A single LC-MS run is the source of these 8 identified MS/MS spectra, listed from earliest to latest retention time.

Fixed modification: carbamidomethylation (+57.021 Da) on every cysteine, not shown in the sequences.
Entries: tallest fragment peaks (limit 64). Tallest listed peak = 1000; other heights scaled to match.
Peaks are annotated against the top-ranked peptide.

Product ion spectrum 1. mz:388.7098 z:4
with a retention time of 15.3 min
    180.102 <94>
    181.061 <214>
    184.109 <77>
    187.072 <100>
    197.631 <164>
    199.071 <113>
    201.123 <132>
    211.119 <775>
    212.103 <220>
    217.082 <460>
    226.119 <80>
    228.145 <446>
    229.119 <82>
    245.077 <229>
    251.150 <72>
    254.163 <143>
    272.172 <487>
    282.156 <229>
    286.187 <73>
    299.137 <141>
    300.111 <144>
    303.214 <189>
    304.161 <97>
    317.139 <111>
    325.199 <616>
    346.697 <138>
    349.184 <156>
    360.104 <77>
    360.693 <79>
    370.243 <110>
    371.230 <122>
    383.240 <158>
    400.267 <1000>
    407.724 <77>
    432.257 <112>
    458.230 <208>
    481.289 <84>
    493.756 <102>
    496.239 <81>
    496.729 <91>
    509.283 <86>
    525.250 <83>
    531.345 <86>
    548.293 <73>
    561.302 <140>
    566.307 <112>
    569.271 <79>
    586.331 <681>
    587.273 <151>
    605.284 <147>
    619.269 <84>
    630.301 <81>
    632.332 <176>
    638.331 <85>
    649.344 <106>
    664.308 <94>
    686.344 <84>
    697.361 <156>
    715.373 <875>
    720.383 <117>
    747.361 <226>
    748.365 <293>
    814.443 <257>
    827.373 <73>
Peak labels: {"303.214": "y2", "400.267": "y3", "586.331": "y5", "715.373": "y6", "814.443": "y7", "407.724": "y7^2", "228.145": "b2", "325.199": "b3", "509.283": "b5", "566.307": "b6", "286.187": "y2-17", "383.240": "y3-17", "697.361": "y6-18", "349.184": "y6-18^2", "211.119": "b2-17", "548.293": "b6-18", "649.344": "b7-18", "720.383": "b8-18", "360.693": "b8-18^2", "481.289": "a5", "187.072": "int. EG", "201.123": "int. VE-28", "229.119": "int. VE", "254.163": "int. RP"}
Best hit: ARPPSGTAVEGEPRK
Match confidence: 0.90
Error: -4.1 ppm; Cleavages seen: 9 of 14; Source protein: Uncharacterized protein (LMXM_25_1445, E9AXM5)

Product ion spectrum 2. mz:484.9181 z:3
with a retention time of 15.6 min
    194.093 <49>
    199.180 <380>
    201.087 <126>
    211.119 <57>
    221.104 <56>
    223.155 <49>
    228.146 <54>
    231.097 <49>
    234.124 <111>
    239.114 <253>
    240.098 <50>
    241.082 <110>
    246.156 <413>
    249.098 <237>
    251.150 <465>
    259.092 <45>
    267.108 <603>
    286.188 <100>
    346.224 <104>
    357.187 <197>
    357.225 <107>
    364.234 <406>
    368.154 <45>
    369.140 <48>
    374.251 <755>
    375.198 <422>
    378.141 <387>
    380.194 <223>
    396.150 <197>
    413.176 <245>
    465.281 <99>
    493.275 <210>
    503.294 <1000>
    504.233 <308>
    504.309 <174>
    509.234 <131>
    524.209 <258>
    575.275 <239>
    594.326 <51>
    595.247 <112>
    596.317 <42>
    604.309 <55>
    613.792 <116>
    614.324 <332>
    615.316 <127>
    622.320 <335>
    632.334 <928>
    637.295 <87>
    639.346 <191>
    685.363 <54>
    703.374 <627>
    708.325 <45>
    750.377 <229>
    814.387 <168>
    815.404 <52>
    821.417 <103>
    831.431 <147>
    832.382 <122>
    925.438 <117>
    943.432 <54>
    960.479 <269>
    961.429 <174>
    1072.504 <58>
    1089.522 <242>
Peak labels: {"374.251": "y3", "503.294": "y4", "632.334": "y5", "703.374": "y6", "831.431": "y7", "960.479": "y8", "1089.522": "y9", "613.792": "y10^2", "364.234": "b3", "493.275": "b4", "622.320": "b5", "750.377": "b6", "821.417": "b7", "286.188": "y2-17", "357.225": "y3-17", "614.324": "y5-18", "615.316": "y5-17", "685.363": "y6-18", "346.224": "b3-18", "604.309": "b5-18", "199.180": "a2", "465.281": "a4", "594.326": "a5", "201.087": "int. AE", "223.155": "int. LH-28", "228.146": "int. AR", "231.097": "int. EE-28", "239.114": "int. HE-28", "241.082": "int. EE-18", "249.098": "int. HE-18", "251.150": "int. LH", "259.092": "int. EE", "267.108": "int. HE", "357.187": "int. EAR", "378.141": "int. HEE-18", "380.194": "int. LHE", "396.150": "int. HEE", "509.234": "int. LHEE", "524.209": "int. HEEQ"}
Best hit: LLHEEQAEEARK
Match confidence: 0.99
Error: -3.0 ppm; Cleavages seen: 8 of 11; Source protein: Cilia- and flagella-associated protein 53 (LMXM_23_1450, E9AWH7)

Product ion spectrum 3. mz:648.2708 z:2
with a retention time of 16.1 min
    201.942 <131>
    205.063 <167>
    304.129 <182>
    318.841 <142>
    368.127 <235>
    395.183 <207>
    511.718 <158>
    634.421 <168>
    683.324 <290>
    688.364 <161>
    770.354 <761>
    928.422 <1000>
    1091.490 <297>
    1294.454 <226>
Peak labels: {"683.324": "y7", "770.354": "y8", "928.422": "y10", "1091.490": "y11", "205.063": "b2", "368.127": "b3", "304.129": "b3-64"}
Best hit: M(ox)GYSASGAEGHGR
Match confidence: 0.90
Error: -6.9 ppm; Cleavages seen: 4 of 12; Source protein: Uncharacterized protein (LMXM_31_0360, E9B2F7)

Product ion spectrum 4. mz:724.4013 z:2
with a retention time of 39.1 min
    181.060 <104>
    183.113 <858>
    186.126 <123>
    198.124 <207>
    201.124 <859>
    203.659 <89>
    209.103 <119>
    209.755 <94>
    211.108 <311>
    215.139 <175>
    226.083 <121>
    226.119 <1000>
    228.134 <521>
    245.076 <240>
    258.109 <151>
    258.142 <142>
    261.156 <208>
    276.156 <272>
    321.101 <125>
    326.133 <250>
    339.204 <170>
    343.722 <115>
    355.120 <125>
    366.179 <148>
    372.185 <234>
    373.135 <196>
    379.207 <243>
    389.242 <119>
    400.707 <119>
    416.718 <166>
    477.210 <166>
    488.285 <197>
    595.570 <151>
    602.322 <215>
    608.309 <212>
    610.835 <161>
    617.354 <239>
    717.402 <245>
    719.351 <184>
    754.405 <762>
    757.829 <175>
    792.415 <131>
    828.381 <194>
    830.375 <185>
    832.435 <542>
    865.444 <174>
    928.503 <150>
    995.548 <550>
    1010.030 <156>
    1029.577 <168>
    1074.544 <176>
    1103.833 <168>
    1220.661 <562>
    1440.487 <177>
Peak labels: {"276.156": "y2", "389.242": "y3", "617.354": "y5", "754.405": "y6", "995.548": "y8", "1220.661": "y10", "610.835": "y10^2", "228.134": "b2", "258.142": "y2-18", "865.444": "y7-17", "602.322": "y10-17^2", "211.108": "b2-17", "339.204": "int. PQL", "366.179": "int. HLD", "379.207": "int. LQH", "717.402": "int. PQLQHL"}
Best hit: INPQLQHLDLEK
Match confidence: 0.99
Error: +3.4 ppm; Cleavages seen: 6 of 11; Source protein: Paraflagellar rod component (LMXM_36_4230, E9ATK7)

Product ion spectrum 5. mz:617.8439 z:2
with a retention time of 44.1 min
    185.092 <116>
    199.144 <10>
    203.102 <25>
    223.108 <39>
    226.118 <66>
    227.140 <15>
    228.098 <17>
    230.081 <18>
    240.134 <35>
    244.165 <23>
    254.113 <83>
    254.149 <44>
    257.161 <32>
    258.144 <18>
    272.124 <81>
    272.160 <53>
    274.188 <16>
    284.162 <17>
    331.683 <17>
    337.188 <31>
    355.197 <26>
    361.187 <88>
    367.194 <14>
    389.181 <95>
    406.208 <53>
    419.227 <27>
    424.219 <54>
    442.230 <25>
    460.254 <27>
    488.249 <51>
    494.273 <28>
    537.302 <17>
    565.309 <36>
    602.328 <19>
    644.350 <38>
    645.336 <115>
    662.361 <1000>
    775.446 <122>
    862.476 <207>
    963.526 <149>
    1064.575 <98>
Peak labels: {"274.188": "y2", "494.273": "y4", "565.309": "y5", "662.361": "y6", "331.683": "y6^2", "775.446": "y7", "862.476": "y8", "963.526": "y9", "1064.575": "y10", "272.160": "b3", "257.161": "y2-17", "645.336": "y6-17", "254.149": "b3-18", "355.197": "b4-18", "442.230": "b5-18", "244.165": "a3", "185.092": "int. TT-18", "203.102": "int. TT", "226.118": "int. PAG", "389.181": "int. PAGY", "488.249": "int. PAGYV"}
Best hit: GITTSIPAGYVR
Match confidence: 0.99
Error: +1.2 ppm; Cleavages seen: 8 of 11; Source protein: Uncharacterized protein (LMXM_14_0260, E9APL9)

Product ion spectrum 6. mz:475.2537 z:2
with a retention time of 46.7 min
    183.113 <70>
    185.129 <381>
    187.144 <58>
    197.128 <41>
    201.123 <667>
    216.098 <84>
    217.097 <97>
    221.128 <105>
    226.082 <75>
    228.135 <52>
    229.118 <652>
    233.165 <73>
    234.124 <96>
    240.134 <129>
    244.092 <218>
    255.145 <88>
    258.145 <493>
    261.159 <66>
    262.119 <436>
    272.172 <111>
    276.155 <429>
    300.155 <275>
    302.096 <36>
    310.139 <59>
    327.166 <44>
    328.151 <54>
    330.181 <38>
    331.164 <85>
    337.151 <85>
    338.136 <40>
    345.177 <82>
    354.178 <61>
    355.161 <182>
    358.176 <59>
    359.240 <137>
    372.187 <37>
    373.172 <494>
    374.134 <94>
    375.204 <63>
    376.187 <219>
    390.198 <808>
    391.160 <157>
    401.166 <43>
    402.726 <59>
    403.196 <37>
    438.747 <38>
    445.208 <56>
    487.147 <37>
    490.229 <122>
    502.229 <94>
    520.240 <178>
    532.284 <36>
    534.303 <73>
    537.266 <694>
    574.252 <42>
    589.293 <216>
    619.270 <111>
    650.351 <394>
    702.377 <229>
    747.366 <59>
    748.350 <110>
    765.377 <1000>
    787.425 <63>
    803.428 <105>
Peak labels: {"276.155": "y2", "390.198": "y3", "537.266": "y4", "650.351": "y5", "765.377": "y6", "185.129": "b2", "300.155": "b3", "258.145": "y2-18", "372.187": "y3-18", "373.172": "y3-17", "520.240": "y4-17", "747.366": "y6-18", "748.350": "y6-17", "201.123": "int. ID-28", "216.098": "int. NE-28", "226.082": "int. NE-18", "229.118": "int. ID", "233.165": "int. LF-28", "234.124": "int. FN-28", "244.092": "int. NE", "261.159": "int. LF", "262.119": "int. FN", "375.204": "int. LFN", "376.187": "int. DLF", "391.160": "int. FNE", "490.229": "int. DLFN"}
Best hit: AIDLFNEK
Match confidence: 0.99
Error: +1.3 ppm; Cleavages seen: 5 of 7; Source protein: RNA binding protein (LMXM_31_0750, E9B2J9)

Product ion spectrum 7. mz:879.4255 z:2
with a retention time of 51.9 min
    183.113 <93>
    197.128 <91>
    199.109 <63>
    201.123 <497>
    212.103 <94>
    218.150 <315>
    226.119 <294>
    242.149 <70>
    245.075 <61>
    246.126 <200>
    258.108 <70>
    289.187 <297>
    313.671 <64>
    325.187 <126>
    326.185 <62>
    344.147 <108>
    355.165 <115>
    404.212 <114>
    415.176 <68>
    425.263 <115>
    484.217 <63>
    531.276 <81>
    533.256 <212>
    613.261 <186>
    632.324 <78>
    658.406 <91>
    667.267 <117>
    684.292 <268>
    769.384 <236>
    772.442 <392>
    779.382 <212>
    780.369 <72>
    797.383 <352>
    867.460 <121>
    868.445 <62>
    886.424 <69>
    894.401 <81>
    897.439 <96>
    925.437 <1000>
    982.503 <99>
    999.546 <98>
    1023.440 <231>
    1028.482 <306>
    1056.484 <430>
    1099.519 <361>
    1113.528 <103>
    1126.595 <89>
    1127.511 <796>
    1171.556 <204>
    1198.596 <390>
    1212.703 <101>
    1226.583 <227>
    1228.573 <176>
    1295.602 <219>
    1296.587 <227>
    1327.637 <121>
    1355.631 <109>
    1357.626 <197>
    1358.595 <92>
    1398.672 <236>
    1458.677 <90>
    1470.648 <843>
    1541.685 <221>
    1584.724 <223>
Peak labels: {"425.263": "y3", "867.460": "y7", "982.503": "y8", "1113.528": "y9", "1228.573": "y10", "1357.626": "y11", "1458.677": "y12", "201.123": "b2", "183.113": "b2-18"}
Best hit: SLVTEDMDEEAILHR
Match confidence: 0.90
Error: +3.6 ppm; Cleavages seen: 8 of 14; Source protein: Calpain catalytic domain-containing protein (LmxM_30_0440_1, E8NHG6)

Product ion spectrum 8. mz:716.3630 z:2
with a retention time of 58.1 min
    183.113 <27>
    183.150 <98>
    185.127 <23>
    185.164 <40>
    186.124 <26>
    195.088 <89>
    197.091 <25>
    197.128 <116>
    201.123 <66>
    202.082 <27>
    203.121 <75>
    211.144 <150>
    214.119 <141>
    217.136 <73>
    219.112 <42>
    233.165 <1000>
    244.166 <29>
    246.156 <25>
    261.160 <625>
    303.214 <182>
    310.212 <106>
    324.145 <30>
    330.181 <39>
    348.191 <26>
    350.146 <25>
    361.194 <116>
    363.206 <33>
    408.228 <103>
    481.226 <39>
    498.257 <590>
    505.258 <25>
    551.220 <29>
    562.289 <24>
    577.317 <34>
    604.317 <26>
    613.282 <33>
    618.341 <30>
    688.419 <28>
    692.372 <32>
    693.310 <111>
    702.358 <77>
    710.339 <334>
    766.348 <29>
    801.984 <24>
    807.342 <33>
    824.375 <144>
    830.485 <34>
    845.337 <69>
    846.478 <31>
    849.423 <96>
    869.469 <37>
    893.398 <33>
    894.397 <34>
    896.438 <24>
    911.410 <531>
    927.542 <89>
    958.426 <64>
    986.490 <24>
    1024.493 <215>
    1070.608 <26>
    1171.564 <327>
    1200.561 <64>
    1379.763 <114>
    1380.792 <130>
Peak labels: {"361.194": "y2", "498.257": "y3", "613.282": "y4", "710.339": "y5", "824.375": "y6", "911.410": "y7", "1024.493": "y8", "1171.564": "y9", "261.160": "b2", "408.228": "b3", "481.226": "y3-17", "693.310": "y5-17", "893.398": "y7-18", "233.165": "a2", "183.113": "int. LS-18", "201.123": "int. LS", "202.082": "int. SN", "324.145": "int. HW", "330.181": "int. FLS-18", "348.191": "int. FLS", "350.146": "int. PDH", "894.397": "y7-18+i"}
Best hit: FIFLSNPDHWR
Match confidence: 0.99
Error: +1.3 ppm; Cleavages seen: 8 of 10; Source protein: Paraflagellar rod component (LMXM_29_2850, E9B159)

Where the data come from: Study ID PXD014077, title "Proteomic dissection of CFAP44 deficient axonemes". The sample was obtained from Leishmania mexicana MHOM/GT/2001/U1103. Experimental condition: strain: MHOM/GT/2001/U1103 Cas9 T7; material: flagellar skeletons (axonemes) of promastigotes; genotype: parental (Cas9 T7); extract: detergent- and salt-insoluble flagellar skeleton fraction. enzyme=trypsin. Note that the data were acquired on Q Exactive with HCD fragmentation.